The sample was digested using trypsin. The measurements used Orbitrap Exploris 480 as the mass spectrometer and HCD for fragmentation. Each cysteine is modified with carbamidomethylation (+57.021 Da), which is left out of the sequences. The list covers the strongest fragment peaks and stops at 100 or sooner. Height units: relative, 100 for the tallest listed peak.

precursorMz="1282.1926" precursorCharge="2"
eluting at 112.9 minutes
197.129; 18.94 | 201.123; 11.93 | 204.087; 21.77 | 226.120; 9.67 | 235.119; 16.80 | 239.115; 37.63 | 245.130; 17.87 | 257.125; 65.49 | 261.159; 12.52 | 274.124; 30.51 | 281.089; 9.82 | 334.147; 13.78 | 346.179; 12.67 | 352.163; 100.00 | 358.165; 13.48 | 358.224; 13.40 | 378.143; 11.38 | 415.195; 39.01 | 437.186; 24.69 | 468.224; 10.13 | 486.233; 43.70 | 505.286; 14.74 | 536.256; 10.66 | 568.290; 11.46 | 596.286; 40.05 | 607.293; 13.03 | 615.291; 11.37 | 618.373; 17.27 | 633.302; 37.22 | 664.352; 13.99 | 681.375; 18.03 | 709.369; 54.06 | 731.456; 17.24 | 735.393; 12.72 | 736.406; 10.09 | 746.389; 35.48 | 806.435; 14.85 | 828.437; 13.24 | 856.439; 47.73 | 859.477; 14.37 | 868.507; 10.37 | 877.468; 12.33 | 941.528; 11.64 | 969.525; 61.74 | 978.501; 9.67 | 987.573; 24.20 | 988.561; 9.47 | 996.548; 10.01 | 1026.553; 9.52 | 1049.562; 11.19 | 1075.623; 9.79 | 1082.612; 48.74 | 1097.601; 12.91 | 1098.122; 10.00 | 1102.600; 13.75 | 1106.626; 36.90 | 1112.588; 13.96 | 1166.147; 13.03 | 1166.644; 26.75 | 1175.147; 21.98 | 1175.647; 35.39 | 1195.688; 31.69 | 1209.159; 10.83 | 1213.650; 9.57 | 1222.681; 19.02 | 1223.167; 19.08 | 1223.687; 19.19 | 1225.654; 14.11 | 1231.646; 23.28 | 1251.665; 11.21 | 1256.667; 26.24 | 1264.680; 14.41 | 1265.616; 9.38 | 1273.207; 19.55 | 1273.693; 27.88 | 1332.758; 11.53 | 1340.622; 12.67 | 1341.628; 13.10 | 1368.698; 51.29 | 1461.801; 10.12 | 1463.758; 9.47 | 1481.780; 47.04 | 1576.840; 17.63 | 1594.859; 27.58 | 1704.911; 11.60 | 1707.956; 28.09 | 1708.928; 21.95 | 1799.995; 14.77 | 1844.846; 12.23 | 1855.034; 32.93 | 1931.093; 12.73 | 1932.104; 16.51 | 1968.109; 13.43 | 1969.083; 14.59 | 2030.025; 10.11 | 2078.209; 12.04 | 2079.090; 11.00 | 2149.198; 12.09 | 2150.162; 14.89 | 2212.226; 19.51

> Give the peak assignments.
ion	m/z
y2+ +HT	257.13
y4+ +GT	415.20
y5+ +A	486.23
y6+ +F	633.30
y7+ +L	746.39
y8+ +I	859.48
y9+ +K	987.57
y10+ +D	1102.60
y11+ +E	1231.65
y12+ +H	1368.70
y13+ +L	1481.78
y14+ +I	1594.86
y15+ +L	1707.96
y16+ +F	1855.03
y17+ +L	1968.11
y19+ +PF	2212.23
y19++	1106.63
y20++ +H	1175.15
b3+ +VDH	352.16
b5+ +PF	596.29
b6+ +L	709.37
b7+ +F	856.44
b8+ +L	969.53
b9+ +I	1082.61
b10+ +L	1195.69
b11+ +H	1332.76
b12+ +E	1461.80
b13+ +D	1576.84
b14+ +K	1704.91
b16+ +IL	1931.09
b18+ +FA	2149.20
b21++ +GTH	1222.68
y2-H2O+	239.12
y5-H2O+	468.22
y6-H2O+	615.29
y13-H2O+	1463.76
y19-H2O++	1097.60
y20-H2O++	1166.15
y20-NH3++	1166.64
b15-H2O+	1800.00
b21-H2O++	1213.65
a5+	568.29
a6+	681.38
a8+	941.53
parent-H2O++	1273.21
parent-NH3++	1273.69
internal HP	235.12
internal PF	245.13
internal PFLF	505.29
internal PFLFL	618.37
internal PFLFLI	731.46
y20++ isotope	1175.65
b16+ isotope	1932.10

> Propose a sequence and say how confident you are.
VDHPFLFLILHEDKILFAGTHT
Probability correct: 99%